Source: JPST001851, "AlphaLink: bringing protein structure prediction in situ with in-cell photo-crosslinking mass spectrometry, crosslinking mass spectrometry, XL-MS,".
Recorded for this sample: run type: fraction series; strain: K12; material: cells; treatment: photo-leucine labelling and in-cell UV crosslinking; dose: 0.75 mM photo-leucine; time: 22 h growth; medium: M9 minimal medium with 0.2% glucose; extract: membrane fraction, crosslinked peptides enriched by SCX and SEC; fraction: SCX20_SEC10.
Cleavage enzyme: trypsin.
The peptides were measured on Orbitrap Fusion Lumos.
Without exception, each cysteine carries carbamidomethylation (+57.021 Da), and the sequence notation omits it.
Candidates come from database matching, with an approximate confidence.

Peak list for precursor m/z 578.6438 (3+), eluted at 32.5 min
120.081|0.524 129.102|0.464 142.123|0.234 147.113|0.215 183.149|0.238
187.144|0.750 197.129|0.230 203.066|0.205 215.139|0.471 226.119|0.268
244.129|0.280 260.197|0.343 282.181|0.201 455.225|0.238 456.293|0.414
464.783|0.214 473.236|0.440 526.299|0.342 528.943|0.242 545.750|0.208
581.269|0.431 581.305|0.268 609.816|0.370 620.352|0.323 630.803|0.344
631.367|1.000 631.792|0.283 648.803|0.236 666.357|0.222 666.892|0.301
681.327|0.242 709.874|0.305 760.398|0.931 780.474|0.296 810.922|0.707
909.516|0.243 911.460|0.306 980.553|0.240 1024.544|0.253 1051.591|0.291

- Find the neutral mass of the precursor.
  Applying (m/z − 1.00728) × 3 yields 1732.910 Da.

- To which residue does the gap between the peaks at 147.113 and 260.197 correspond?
  They sit 113.084 apart, and that matches leucine or isoleucine (L/I) (residue mass 113.084).

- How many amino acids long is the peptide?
  16 residues long.

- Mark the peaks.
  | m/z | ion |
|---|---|
| 147.113 | y1 |
| 260.197 | y2 |
| 911.460 | y8 |
| 1024.544 | y9 |
| 581.305 | y10^2+ |
| 609.816 | y11^2+ |
| 666.357 | y12^2+ |
| 709.874 | y13^2+ |
| 760.398 | y14^2+ |
| 810.922 | y15^2+ |
| 215.139 | b2 |
| 129.102 | y1-H2O |
| 197.129 | b2-H2O |
| 187.144 | a2 |

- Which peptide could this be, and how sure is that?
  ITTSLGHIDDNHAVIK
Confidence in the match: 0.99
Runners-up: none close

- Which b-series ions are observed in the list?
  b2.

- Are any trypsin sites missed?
  No site was missed.

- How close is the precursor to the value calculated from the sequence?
  Referenced to the computed m/z of 578.6442, the error is -0.7 ppm.